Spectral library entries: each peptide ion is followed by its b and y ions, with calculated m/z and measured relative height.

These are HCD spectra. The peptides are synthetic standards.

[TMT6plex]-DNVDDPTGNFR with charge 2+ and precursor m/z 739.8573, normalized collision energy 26
Masse 175.12 Int. 40 (y1+); Masse 322.19 Int. 10 (y2+); Masse 345.20 Int. 70 (b1+)
Masse 459.24 Int. 20 (b2+); Masse 558.31 Int. 30 (b3+); Masse 673.34 Int. 240 (b4+)
Masse 691.35 Int. 1000 (y6+); Masse 788.36 Int. 940 (b5+); Masse 806.38 Int. 150 (y7+)
Masse 921.41 Int. 20 (y8+); Masse 986.46 Int. 10 (b7+); Masse 1134.52 Int. 30 (y10+)
Masse 1157.53 Int. 20 (b9+); Masse 1304.60 Int. 10 (b10+)

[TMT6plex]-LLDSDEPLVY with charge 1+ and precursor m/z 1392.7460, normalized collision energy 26
Masse 343.25 Int. 50 (b1+); Masse 456.34 Int. 70 (b2+); Masse 491.29 Int. 30 (y4+)
Masse 571.37 Int. 300 (b3+); Masse 658.40 Int. 60 (b4+); Masse 773.42 Int. 500 (b5+)
Masse 902.47 Int. 940 (b6+); Masse 999.52 Int. 80 (b7+); Masse 1050.50 Int. 10 (y9+)
Masse 1112.60 Int. 400 (b8+); Masse 1211.67 Int. 1000 (b9+)

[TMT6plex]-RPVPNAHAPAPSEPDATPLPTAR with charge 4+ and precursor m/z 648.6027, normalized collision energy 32
Masse 175.12 Int. 30 (y1+); Masse 222.63 Int. 30 (y4++); Masse 327.70 Int. 80 (y6++)
Masse 334.53 Int. 20 (b7+++); Masse 358.21 Int. 40 (b8+++); Masse 378.22 Int. 30 (y7++)
Masse 386.27 Int. 30 (b1+); Masse 390.56 Int. 20 (b9+++); Masse 414.24 Int. 180 (b10+++)
Masse 432.77 Int. 20 (b6++); Masse 444.26 Int. 270 (y4+); Masse 446.59 Int. 10 (b11+++)
Masse 475.60 Int. 60 (b12+++); Masse 501.30 Int. 180 (b7++); Masse 518.62 Int. 160 (b13+++)
Masse 519.78 Int. 150 (y10++); Masse 536.81 Int. 400 (b8++); Masse 550.97 Int. 20 (b14+++)
Masse 557.34 Int. 40 (y5+); Masse 582.39 Int. 20 (b3+); Masse 585.34 Int. 80 (b9++)
Masse 589.31 Int. 200 (b15+++); Masse 612.99 Int. 70 (b16+++); Masse 620.86 Int. 730 (b10++)
Masse 646.67 Int. 20 (b17+++); Masse 654.39 Int. 1000 (y6+); Masse 669.39 Int. 10 (b11++)
Masse 676.35 Int. 20 (y13++); Masse 712.90 Int. 110 (b12++); Masse 755.44 Int. 150 (y7+)
Masse 777.42 Int. 730 (b13++); Masse 826.48 Int. 150 (y8+); Masse 864.53 Int. 20 (b6+)
Masse 883.46 Int. 150 (b15++); Masse 918.98 Int. 80 (b16++); Masse 941.51 Int. 90 (y9+)
Masse 969.51 Int. 40 (b17++); Masse 1001.58 Int. 40 (b7+); Masse 1038.56 Int. 240 (y10+)
Masse 1072.62 Int. 100 (b8+); Masse 1240.71 Int. 20 (b10+); Masse 1254.63 Int. 10 (y12+)

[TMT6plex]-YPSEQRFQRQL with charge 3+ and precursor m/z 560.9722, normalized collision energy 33
Masse 393.23 Int. 300 (b1+); Masse 488.28 Int. 1000 (y7++); Masse 495.76 Int. 100 (b6++)
Masse 577.32 Int. 100 (b3+); Masse 633.33 Int. 100 (b8++); Masse 644.84 Int. 200 (y10++)
Masse 691.39 Int. 100 (y5+); Masse 706.36 Int. 500 (b4+)

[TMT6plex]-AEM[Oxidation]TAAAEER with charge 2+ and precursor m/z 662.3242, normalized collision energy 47
Masse 175.12 Int. 1000 (y1+); Masse 288.14 Int. 20 (y5++); Masse 301.21 Int. 450 (b1+)
Masse 304.16 Int. 860 (y2+); Masse 430.25 Int. 420 (b2+); Masse 433.20 Int. 50 (y3+)
Masse 504.24 Int. 80 (y4+); Masse 575.28 Int. 90 (y5+); Masse 577.29 Int. 50 (b3+)
Masse 646.32 Int. 810 (y6+); Masse 678.33 Int. 70 (b4+); Masse 747.36 Int. 200 (y7+)
Masse 749.37 Int. 50 (b5+); Masse 820.41 Int. 40 (b6+); Masse 891.44 Int. 10 (b7+)

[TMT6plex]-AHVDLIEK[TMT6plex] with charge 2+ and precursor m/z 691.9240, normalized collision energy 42
Masse 301.21 Int. 870 (b1+); Masse 326.68 Int. 80 (b4++); Masse 376.28 Int. 700 (y1+)
Masse 438.27 Int. 830 (b2+); Masse 505.32 Int. 470 (y2+); Masse 537.33 Int. 250 (b3+)
Masse 541.82 Int. 40 (y7++); Masse 618.40 Int. 270 (y3+); Masse 652.36 Int. 1000 (b4+)
Masse 731.49 Int. 340 (y4+); Masse 765.45 Int. 370 (b5+); Masse 846.51 Int. 370 (y5+)
Masse 878.53 Int. 190 (b6+); Masse 945.58 Int. 210 (y6+); Masse 1007.57 Int. 80 (b7+)
Masse 1082.64 Int. 100 (y7+)

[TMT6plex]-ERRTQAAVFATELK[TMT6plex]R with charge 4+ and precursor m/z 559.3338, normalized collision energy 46
Masse 175.12 Int. 1000 (y1+); Masse 258.16 Int. 110 (b2++); Masse 266.69 Int. 20 (y2++)
Masse 323.23 Int. 190 (y3++); Masse 324.52 Int. 10 (b6+++); Masse 336.21 Int. 40 (b3++)
Masse 348.20 Int. 60 (b7+++); Masse 359.21 Int. 190 (b1+); Masse 381.23 Int. 20 (b8+++)
Masse 386.73 Int. 20 (b4++); Masse 387.76 Int. 40 (y4++); Masse 438.28 Int. 30 (y5++)
Masse 450.76 Int. 30 (b5++); Masse 473.80 Int. 60 (y6++); Masse 486.28 Int. 80 (b6++)
Masse 521.80 Int. 260 (b7++); Masse 547.33 Int. 160 (y7++); Masse 571.34 Int. 230 (b8++)
Masse 574.01 Int. 20 (y13+++); Masse 596.87 Int. 70 (y8++); Masse 632.38 Int. 110 (y9++)
Masse 644.87 Int. 130 (b9++); Masse 667.90 Int. 50 (y10++); Masse 680.39 Int. 80 (b10++)
Masse 687.41 Int. 120 (b14+++); Masse 730.91 Int. 30 (b11++); Masse 731.93 Int. 20 (y11++)
Masse 772.46 Int. 30 (b4+); Masse 782.46 Int. 50 (y12++); Masse 795.43 Int. 50 (b12++)
Masse 851.98 Int. 30 (b13++); Masse 860.51 Int. 50 (y13++); Masse 875.55 Int. 20 (y5+)
Masse 1093.66 Int. 50 (y7+)

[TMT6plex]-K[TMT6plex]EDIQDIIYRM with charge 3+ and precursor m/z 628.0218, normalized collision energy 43
Masse 150.06 Int. 20 (y1+); Masse 294.22 Int. 50 (b1++); Masse 306.16 Int. 30 (y2+)
Masse 358.74 Int. 90 (b2++); Masse 416.25 Int. 760 (b3++); Masse 469.22 Int. 60 (y3+)
Masse 472.79 Int. 80 (b4++); Masse 536.82 Int. 110 (b5++); Masse 582.31 Int. 70 (y4+)
Masse 587.43 Int. 30 (b1+); Masse 594.34 Int. 1000 (b6++); Masse 650.88 Int. 120 (b7++)
Masse 695.39 Int. 220 (y5+); Masse 707.42 Int. 30 (b8++); Masse 788.95 Int. 40 (b9++)
Masse 810.42 Int. 60 (y6+); Masse 831.50 Int. 60 (b3+); Masse 938.48 Int. 40 (y7+)
Masse 1051.56 Int. 110 (y8+); Masse 1187.67 Int. 40 (b6+); Masse 1295.63 Int. 20 (y10+)